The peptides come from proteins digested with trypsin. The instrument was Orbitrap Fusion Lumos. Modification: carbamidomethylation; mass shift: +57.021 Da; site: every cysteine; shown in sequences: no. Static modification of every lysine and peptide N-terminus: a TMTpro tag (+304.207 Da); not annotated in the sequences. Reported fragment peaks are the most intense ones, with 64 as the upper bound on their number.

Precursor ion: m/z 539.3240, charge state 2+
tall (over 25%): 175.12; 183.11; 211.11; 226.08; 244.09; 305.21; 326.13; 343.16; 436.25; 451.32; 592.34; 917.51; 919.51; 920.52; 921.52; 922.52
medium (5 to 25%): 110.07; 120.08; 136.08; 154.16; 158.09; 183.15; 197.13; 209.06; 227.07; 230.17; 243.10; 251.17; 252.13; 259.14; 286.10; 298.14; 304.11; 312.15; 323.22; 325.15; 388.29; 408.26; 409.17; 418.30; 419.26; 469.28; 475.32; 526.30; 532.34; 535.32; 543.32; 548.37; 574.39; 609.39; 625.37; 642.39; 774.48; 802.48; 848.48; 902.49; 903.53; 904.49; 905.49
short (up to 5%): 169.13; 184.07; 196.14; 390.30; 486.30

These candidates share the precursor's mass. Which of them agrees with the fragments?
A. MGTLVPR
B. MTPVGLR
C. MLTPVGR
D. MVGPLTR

D = MVGPLTR. In terms of matched b and y ions, the counts are 4 for A, 4 for B, 4 for C and 9 for D.

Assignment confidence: confident, 98%
Fragment ions:
b3	592.34
y1	175.12
whole tag	305.21
b1	436.25
y5-NH3	526.30
y2-NH3	259.14
y4-NH3	469.28
b2	535.32
y5	543.32
b5	802.48
y1-NH3	158.09
y6	642.39
a1	408.26
y6-NH3	625.37
a5	774.48
b6	903.53
y4	486.30